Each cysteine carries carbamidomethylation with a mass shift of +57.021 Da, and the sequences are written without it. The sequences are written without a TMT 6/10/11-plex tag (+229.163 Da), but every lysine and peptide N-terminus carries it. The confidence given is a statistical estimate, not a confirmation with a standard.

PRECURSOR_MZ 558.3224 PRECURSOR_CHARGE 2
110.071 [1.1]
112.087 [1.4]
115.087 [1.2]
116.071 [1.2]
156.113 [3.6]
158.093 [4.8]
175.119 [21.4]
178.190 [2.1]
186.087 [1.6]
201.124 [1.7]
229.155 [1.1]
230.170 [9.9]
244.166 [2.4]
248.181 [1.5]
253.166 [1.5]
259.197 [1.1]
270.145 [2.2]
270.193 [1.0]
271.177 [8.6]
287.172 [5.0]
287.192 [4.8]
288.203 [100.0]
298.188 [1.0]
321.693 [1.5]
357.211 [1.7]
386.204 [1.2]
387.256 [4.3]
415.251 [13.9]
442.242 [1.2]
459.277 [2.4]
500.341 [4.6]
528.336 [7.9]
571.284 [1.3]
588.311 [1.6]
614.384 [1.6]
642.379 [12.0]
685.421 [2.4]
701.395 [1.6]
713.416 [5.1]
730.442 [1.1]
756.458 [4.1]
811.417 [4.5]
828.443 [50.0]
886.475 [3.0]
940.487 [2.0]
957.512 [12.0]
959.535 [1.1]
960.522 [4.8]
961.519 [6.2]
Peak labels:
y1 +R	175.12
y2 +L	288.20
y5 +NAD	588.31
y6 +L	701.40
b2 +AN	415.25
b3 +L	528.34
b4 +N	642.38
b5 +A	713.42
b6 +D	828.44
y1-NH3	158.09
y2-H2O	270.19
y2-NH3	271.18
y3-NH3	386.20
y5-NH3	571.28
b6-NH3	811.42
a2	387.26
a3	500.34
a4	614.38
a5	685.42
internal NA	186.09
imm R-NH3	112.09
tag ion	230.17
Best match: ANLNADLR
Conf.: 75%

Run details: The sample under study is from Homo sapiens. Digested with trypsin. How were the spectra acquired? On Q Exactive, using HCD.